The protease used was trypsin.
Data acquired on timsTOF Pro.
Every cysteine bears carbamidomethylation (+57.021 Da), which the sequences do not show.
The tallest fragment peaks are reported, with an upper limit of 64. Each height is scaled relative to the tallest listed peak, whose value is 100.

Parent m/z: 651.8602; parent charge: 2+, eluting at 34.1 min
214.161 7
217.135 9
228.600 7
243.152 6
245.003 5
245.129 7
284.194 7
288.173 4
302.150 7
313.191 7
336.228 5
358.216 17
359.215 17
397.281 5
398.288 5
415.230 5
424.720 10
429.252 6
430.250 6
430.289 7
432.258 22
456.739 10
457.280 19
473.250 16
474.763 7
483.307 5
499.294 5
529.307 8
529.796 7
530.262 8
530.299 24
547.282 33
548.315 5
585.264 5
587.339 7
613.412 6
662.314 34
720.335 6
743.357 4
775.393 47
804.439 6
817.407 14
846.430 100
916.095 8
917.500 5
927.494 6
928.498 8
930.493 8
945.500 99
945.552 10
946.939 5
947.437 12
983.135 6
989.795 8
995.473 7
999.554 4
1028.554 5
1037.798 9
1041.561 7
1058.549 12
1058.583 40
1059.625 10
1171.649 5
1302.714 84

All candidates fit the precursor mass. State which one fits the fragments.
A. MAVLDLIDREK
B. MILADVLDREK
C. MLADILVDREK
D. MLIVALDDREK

(D)

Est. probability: 99%
What each peak is:
217.135: a2+
245.129: b2+
284.194: internal IVA
358.216: b3+
397.281: internal LIVA
415.230: y3-NH3+
432.258: y3+
457.280: b4+
473.250: y8++
529.796: y9++
530.262: y4-NH3+
547.282: y4+
662.314: y5+
775.393: y6+
846.430: y7+
927.494: y8-H2O+
945.500: y8+
1041.561: y9-NH3+
1058.583: y9+
1171.649: y10+
1302.714: parent+